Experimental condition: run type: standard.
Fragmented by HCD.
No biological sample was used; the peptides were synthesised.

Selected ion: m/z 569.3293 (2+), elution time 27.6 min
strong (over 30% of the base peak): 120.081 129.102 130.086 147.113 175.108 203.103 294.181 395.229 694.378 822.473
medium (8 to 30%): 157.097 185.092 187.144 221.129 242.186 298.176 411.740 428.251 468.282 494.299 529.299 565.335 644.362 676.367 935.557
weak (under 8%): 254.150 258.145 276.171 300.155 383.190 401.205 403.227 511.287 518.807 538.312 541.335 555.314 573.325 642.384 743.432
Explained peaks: immonium F (120.081); y1-H2O (129.102); y1-NH3 (130.086); y1 (147.113); a2 (175.108); b2-H2O (185.092); b2 (203.103); internal LK (242.186); internal KE (258.145); y2-H2O (276.171); y2 (294.181); b3-H2O (298.176); internal EAV (300.155); y3 (395.229); internal EAVT (401.205); y7-NH3++ (403.227); y7++ (411.740); internal KEAV (428.251); y8++ (468.282); y4 (494.299); y9++ (518.807); b5-H2O (555.314); y5 (565.335); b5 (573.325); b6 (644.362); y6-H2O (676.367); y6 (694.378); b7 (743.432); y7 (822.473); y8 (935.557)
Proposed sequence: TTLKEAVTFK
Confidence in the match: 99%
Formula: C52H88N12O16 | Theoretical neutral mass: 1136.6441 Da | Explained intensity: 89% | Bond coverage: 9 of 9